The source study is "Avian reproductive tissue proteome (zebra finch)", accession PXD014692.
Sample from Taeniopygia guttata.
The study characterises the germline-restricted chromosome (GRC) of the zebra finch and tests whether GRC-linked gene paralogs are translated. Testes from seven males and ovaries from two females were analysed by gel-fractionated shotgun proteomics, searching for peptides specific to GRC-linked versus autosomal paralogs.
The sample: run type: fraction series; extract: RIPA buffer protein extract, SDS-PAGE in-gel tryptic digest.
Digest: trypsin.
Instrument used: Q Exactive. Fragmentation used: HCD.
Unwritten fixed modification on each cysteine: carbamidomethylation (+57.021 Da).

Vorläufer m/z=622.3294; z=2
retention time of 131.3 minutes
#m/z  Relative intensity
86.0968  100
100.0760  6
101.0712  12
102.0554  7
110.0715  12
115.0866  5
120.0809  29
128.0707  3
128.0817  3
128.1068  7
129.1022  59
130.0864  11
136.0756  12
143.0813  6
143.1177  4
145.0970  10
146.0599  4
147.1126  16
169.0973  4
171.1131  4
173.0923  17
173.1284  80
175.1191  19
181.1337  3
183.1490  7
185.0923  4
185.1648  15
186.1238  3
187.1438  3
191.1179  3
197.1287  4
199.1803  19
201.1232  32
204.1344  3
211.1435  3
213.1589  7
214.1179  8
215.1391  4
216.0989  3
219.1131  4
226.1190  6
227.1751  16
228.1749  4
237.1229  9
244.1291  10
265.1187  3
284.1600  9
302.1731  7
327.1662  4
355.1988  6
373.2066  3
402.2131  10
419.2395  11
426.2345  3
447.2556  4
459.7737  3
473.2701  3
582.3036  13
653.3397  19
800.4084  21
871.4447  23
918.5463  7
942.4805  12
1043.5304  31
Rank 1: TVTAAFAYPFR (99%)
PTMs: none | Calculated mass: 1242.6397 Da | Error: +3.6 ppm | Bond coverage: 8 of 10 | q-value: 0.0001 | Source protein: Synaptophysin like 1 (H0YXV5) | Precursor neutral mass: 1242.644 Da | Order not fixed by the main ion series: T1-V2, P9-F10
Fragment matches:
| m/z | ion |
|---|---|
| 115.0866 | int(AA-CO) |
| 120.0809 | imm(F) |
| 136.0756 | imm(Y) |
| 143.0813 | int(AA) |
| 145.0970 | int(TA-CO) |
| 173.0923 | int(TA) |
| 173.1284 | a2 |
| 175.1191 | y1 |
| 191.1179 | int(AF-CO) |
| 201.1232 | b2 |
| 219.1131 | int(AF) |
| 226.1190 | int(TAA-H2O) |
| 244.1291 | int(TAA) |
| 284.1600 | b3-H2O |
| 302.1731 | b3 |
| 355.1988 | b4-H2O |
| 373.2066 | b4 |
| 402.2131 | y3-NH3 |
| 419.2395 | y3 |
| 426.2345 | b5-H2O |
| 582.3036 | y4 |
| 653.3397 | y5 |
| 800.4084 | y6 |
| 871.4447 | y7 |
| 942.4805 | y8 |
| 1043.5304 | y9 |